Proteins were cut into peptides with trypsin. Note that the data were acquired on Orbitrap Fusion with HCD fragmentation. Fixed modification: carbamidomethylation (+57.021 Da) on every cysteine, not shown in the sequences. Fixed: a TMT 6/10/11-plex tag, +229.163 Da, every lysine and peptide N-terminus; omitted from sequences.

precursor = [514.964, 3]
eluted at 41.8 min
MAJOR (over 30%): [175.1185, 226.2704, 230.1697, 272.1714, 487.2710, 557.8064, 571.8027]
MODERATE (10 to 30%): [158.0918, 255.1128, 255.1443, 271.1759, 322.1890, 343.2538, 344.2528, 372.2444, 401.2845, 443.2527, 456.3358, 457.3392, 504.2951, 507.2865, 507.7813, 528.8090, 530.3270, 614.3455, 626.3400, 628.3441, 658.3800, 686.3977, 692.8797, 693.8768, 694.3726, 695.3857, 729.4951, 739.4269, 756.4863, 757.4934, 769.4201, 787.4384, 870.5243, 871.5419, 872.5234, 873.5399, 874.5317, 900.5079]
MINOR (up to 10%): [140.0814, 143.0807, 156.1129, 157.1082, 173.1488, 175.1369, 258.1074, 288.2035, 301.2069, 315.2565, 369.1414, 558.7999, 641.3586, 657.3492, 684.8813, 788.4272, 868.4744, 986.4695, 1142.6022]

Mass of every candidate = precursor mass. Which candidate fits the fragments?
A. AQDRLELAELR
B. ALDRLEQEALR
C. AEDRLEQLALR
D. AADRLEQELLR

D, AADRLEQELLR. Matching b and y ions: 6 for A, 6 for B, 5 for C and 18 for D.

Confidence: 99%
Peak annotations:
y1: 175.1185
y2: 288.2035
y3: 401.2845
y4: 530.3270
y5: 658.3800
y6: 787.4384
y7: 900.5079
y8^2: 528.8090
b1: 301.2069
b2: 372.2444
b3: 487.2710
b4^2: 322.1890
b6^2: 443.2527
b7^2: 507.2865
b8: 1142.6022
b8^2: 571.8027
b9^2: 628.3441
b10^2: 684.8813
y1-H2O: 157.1082
y1-NH3: 158.0918
y2-NH3: 271.1759
y5-NH3: 641.3586
y6-H2O: 769.4201
b4-NH3: 626.3400
b5-NH3: 739.4269
b6-NH3: 868.4744
a2: 344.2528
int EQ: 258.1074
intact tag: 230.1697